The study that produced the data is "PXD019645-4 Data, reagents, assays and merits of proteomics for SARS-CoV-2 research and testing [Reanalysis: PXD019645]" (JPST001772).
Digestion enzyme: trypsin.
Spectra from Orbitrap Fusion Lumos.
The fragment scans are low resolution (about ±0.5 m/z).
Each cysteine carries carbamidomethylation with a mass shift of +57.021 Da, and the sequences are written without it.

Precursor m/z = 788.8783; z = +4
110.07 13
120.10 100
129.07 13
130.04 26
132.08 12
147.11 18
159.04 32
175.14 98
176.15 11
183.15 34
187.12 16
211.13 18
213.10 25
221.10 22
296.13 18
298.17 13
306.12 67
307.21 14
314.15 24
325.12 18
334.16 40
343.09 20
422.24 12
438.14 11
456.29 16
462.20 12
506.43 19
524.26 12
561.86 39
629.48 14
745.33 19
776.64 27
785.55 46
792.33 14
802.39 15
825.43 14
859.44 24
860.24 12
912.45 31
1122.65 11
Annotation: 147.11 [y1 +K], 183.15 [y3++ +FA], 745.33 [y6 +HEN], 802.39 [y7 +G], 859.44 [y8 +G], 785.55 [y14++], 524.26 [y14+++], 561.86 [y15+++ +L], 334.16 [b2 +FW], 792.33 [b14++], 129.07 [y1-H2O], 130.04 [y1-NH3], 462.20 [y4-NH3], 306.12 [a2], 110.07 [immonium H], 120.10 [immonium F], 159.04 [immonium W], 860.24 [y8 iso1]
Best candidate: FWTFQELAGHGVPLPDTFSYGGHENFAK
Assignment confidence: probable
Precursor error: +0.4 ppm; Bonds covered: 8 of 27; Residues the ladder does not order: F1-W2, T3-P13, P15-Y20, H23-N25, F26-A27